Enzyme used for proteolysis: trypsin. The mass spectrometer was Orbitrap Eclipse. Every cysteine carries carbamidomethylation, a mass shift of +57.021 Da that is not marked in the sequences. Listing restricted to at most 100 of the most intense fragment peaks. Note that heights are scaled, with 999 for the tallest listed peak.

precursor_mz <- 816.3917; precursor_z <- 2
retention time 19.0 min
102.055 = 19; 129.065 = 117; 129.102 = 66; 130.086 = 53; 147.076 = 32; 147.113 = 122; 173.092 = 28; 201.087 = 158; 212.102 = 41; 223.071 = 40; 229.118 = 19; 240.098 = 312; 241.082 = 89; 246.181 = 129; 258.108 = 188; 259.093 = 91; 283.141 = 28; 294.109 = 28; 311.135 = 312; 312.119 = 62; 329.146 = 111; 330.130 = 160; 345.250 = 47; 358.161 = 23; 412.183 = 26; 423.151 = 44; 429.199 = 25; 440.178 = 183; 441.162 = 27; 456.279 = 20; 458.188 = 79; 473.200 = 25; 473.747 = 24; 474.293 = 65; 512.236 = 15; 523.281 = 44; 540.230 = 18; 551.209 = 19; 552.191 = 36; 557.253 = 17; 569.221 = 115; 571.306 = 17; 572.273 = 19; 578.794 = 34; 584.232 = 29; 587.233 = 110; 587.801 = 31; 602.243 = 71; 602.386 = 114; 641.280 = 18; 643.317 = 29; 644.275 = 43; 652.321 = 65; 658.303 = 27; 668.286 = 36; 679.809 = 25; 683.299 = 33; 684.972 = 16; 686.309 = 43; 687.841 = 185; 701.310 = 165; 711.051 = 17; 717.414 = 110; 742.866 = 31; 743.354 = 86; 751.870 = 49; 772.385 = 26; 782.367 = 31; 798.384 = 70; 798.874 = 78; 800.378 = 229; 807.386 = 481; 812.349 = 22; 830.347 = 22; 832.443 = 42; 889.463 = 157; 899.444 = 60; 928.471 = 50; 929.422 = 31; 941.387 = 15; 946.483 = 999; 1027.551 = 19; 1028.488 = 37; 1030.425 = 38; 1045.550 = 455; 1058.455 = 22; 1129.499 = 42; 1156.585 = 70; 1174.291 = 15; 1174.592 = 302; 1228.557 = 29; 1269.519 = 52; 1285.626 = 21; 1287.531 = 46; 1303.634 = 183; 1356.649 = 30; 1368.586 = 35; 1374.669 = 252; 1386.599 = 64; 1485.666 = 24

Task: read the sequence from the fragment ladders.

Precursor neutral mass is 1630.769 Da (m/z 816.3917, charge state 2+).

Reading from the C-terminal end, the y series starts at water plus a proton (19.018):
y1 147.113: +128.095 = K
y2 246.181: +99.068 = V
y3 345.250: +99.069 = V
y4 474.293: +129.043 = E
y5 602.386: +128.093 = K
y6 717.414: +115.028 = D
y7 832.443: +115.029 = D
y8 889.463: +57.020 = G
y9 946.483: +57.020 = G
y10 1045.550: +99.067 = V
y11 1174.592: +129.042 = E
y12 1303.634: +129.042 = E
y13 1374.669: +71.035 = A
Last y -> MH+ (whole peptide): 257.11 = a gap that could be A + W, or E + Q

b series, N-terminal residue first, counted from a proton (1.007):
b2 258.108: +257.101 = a gap that could be A + W, or C(+57.02) + P, or E + Q
b3 329.146: +71.038 = A
b4 458.188: +129.042 = E
b5 587.233: +129.045 = E
b? 1287.531: +700.298 = unidentified residues
b? 1386.599: +99.068 = V
b? 1485.666: +99.067 = V
MH+ less water exceeds the last b ion by 128.10, corresponding to K

Together the steps give [257.101]AEEVGGDDKEVVK, with each open stretch written as its mass.

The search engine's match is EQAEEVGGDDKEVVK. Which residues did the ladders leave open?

EQ accounts for the 257.101 gap (calc. 257.101).
Calculated mass 1630.769 Da; observed 1630.769 Da.

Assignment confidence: 0.99
Ions assigned: y1 +K = 147.113; y2 +V = 246.181; y3 +V = 345.250; y4 +E = 474.293; y5 +K = 602.386; y6 +D = 717.414; y7 +D = 832.443; y8 +G = 889.463; y9 +G = 946.483; y9^2 = 473.747; y10 +V = 1045.550; y10^2 = 523.281; y11 +E = 1174.592; y11^2 = 587.801; y12 +E = 1303.634; y12^2 = 652.321; y13 +A = 1374.669; y13^2 = 687.841; y14^2 +Q = 751.870; b2 +EQ = 258.108; b3 +A = 329.146; b4 +E = 458.188; b5 +E = 587.233; b12 = 1287.531; b12^2 = 644.275; b13 +V = 1386.599; b14 +V = 1485.666; y1-H2O = 129.102; y1-NH3 = 130.086; y4-H2O = 456.279; y9-H2O = 928.471; y10-H2O = 1027.551; y11-H2O = 1156.585; y11-H2O^2 = 578.794; y12-H2O = 1285.626; y12-H2O^2 = 643.317; y14-H2O^2 = 742.866; y14-NH3^2 = 743.354; b2-H2O = 240.098; b2-NH3 = 241.082; b3-H2O = 311.135; b3-NH3 = 312.119; b4-H2O = 440.178; b4-NH3 = 441.162; b5-H2O = 569.221; b6-H2O = 668.286; b12-H2O = 1269.519; b13-H2O = 1368.586; a1 = 102.055; precursor-H2O^2 = 807.386; internal AE-CO = 173.092; internal AE = 201.087; internal EV = 229.118; internal EE = 259.093; internal AEE = 330.130; internal EEV = 358.161; internal AEEV = 429.199